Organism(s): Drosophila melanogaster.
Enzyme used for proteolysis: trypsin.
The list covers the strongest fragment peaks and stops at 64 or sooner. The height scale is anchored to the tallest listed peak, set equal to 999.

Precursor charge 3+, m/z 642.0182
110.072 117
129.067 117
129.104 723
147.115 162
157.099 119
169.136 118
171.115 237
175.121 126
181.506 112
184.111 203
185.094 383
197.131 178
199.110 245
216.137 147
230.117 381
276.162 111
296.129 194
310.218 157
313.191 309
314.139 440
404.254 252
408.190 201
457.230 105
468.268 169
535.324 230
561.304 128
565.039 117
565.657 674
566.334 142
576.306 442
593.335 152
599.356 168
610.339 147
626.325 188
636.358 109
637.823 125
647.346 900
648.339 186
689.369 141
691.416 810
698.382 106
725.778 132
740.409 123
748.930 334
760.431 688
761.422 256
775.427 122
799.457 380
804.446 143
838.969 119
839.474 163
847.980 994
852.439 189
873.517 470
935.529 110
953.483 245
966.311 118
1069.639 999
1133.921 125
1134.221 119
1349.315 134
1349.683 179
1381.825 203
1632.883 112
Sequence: GATPTDPSKPVLLAGDKEK
P(correct): 0.99
Mods: none | Chemical formula: C84H142N22O29 | Monoisotopic mass: 1923.0313 Da | Error: +0.8 ppm | Explained intensity: 72% | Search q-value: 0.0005 | Measured neutral mass: 1923.033 Da | Order not shown by the fragments: G1-A2, P7-K9, P10-V11, G15-D16
Assignments: 129.067 [b(2)], 129.104 [y(1)-H2O], 147.115 [y(1)], 157.099 [internal-PS-CO], 169.136 [internal-PV-CO], 171.115 [internal-TP-CO], 185.094 [internal-PS], 197.131 [internal-PV], 199.110 [internal-TP], 216.137 [internal-SK], 230.117 [b(3)], 276.162 [y(2)], 296.129 [internal-PTD-H2O], 310.218 [internal-PVL], 313.191 [internal-PSK], 314.139 [internal-PTD], 404.254 [y(3)], 535.324 [y(10)++], 565.657 [y(16)+++], 576.306 [y(5)], 626.325 [internal-PTDPSK], 647.346 [y(6)], 691.416 [y(13)++], 748.930 [y(14)++], 760.431 [y(7)], 799.457 [y(15)++], 838.969 [y(16)-H2O++], 839.474 [y(16)-NH3++], 847.980 [y(16)++], 873.517 [y(8)], 1069.639 [y(10)], 1381.825 [y(13)]
Apparently also in the isolation window: LSQTYQSALDR [z=2] - 175.121 [y(1)], 561.304 [y(5)], 689.369 [y(6)], 852.439 [y(7)], 953.483 [y(8)]